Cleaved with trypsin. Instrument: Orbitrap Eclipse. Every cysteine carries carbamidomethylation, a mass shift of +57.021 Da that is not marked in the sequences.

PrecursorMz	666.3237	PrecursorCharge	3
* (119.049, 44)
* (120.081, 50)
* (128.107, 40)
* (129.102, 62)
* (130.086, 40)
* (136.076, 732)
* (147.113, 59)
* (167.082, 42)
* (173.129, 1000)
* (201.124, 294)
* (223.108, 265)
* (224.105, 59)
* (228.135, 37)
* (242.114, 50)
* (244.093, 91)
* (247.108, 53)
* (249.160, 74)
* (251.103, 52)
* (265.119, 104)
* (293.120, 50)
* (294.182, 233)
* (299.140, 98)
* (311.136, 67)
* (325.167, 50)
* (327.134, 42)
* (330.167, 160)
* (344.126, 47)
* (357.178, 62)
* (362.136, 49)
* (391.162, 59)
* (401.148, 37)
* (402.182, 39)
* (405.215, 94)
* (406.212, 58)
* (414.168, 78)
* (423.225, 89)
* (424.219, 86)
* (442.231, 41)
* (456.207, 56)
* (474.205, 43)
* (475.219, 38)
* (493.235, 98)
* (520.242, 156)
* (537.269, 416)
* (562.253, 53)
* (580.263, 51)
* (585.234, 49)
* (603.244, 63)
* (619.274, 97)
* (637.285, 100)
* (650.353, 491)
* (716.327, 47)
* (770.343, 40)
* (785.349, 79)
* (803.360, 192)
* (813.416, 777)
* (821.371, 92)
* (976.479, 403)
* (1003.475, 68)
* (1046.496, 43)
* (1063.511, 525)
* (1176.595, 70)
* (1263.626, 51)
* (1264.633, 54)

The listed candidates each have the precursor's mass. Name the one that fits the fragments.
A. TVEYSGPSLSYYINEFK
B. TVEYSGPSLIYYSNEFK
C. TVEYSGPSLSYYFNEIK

A, peptide TVEYSGPSLSYYINEFK. Matched b and y ion counts: 16 for A, 13 for B and 13 for C.

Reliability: high, 99%
Matched peaks: 173.129 a2; 813.416 y6; 136.076 imm(Y); 1063.511 y8; 650.353 y5; 537.269 y4; 976.479 y7; 201.124 b2; 223.108 internal YS-28; 294.182 y2; 803.360 b8-18; 330.167 b3; 520.242 y4-17; 637.285 b6; 493.235 b4; 299.140 internal YY-28; 619.274 b6-18; 405.215 y3-18; 821.371 b8; 244.093 internal NE; 423.225 y3; 414.168 internal SYY; 1176.595 y9; 1003.475 b10-18; 357.178 internal INE; 129.102 y1-18; 224.105 internal SGP-18; 391.162 internal NEF; 147.113 y1; 1264.633 y10 isotope; 562.253 b5-18; 251.103 internal YS; 580.263 b5; 1263.626 y10; 242.114 internal SGP; 120.081 imm(F); 716.327 b7-18; 327.134 internal YY; 130.086 y1-17; 475.219 b4-18; 228.135 internal IN